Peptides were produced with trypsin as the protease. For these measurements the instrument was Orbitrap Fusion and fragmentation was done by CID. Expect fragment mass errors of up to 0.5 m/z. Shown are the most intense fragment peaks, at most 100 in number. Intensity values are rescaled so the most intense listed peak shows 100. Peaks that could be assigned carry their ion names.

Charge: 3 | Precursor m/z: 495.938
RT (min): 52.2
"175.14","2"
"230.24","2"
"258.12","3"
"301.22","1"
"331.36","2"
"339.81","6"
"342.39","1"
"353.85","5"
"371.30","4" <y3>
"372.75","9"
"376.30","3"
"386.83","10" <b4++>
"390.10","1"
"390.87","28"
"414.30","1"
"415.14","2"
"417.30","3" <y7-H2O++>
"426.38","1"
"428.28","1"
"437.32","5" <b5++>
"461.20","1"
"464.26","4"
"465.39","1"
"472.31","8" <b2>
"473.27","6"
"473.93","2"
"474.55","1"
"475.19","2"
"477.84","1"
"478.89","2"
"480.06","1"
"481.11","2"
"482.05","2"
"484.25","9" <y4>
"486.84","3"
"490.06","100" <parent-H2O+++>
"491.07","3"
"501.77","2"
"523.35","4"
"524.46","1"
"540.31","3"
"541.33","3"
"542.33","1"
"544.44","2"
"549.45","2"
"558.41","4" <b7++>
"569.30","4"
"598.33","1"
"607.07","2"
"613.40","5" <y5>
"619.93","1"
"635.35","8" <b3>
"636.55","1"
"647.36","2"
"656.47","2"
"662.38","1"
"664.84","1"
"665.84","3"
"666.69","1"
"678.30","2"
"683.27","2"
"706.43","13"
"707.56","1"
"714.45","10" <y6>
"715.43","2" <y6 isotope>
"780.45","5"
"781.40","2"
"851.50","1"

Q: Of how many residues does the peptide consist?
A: Residue count: 10.

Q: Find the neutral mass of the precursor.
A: Using (m/z − 1.00728) × 3, the mass is 1484.792 Da.

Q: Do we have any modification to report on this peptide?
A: Reportable modification: yes; a TMT 6/10/11-plex tag on the N-terminus.

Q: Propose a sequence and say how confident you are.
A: (tmt)-NQYHTEIPVR
Confidence: 0.99